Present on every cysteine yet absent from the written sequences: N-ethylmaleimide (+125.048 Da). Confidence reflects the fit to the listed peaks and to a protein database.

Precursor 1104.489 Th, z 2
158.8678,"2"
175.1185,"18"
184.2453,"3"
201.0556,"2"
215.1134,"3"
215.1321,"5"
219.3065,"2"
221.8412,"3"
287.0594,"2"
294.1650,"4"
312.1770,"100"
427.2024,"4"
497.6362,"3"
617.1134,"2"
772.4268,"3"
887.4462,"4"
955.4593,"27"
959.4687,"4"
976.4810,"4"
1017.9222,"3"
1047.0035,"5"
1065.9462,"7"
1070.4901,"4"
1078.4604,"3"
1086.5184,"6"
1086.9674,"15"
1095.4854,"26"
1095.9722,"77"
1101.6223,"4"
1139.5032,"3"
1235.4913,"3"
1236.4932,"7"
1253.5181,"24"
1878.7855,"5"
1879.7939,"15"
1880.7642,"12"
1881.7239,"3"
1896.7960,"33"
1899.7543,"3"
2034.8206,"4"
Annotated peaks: 175.12 = y1, 312.18 = y2, 427.20 = y3, 955.46 = y9, 1070.49 = y10, 1253.52 = b10, 1896.80 = b17, 294.17 = y2-H2O, 1235.49 = b10-H2O, 1236.49 = b10-NH3, 1878.79 = b17-H2O, 1879.79 = b17-NH3, 1095.49 = prec-H2O++, 1095.97 = prec-NH3++
Top candidate: QQSHNREEEDGVVSGEDHR, 0.90
Chemical formula: C86H134N32O37; Taxon: Rattus norvegicus

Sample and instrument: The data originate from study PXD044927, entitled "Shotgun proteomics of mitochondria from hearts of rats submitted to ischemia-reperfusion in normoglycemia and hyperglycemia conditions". The biological source of the sample is Rattus norvegicus. The sample: material: cardiac mitochondria; treatment: ex vivo ischemia-reperfusion; medium: hyperglycemic Krebs-Henseleit buffer. Digestion protease: trypsin. Spectrometer: Q Exactive HF.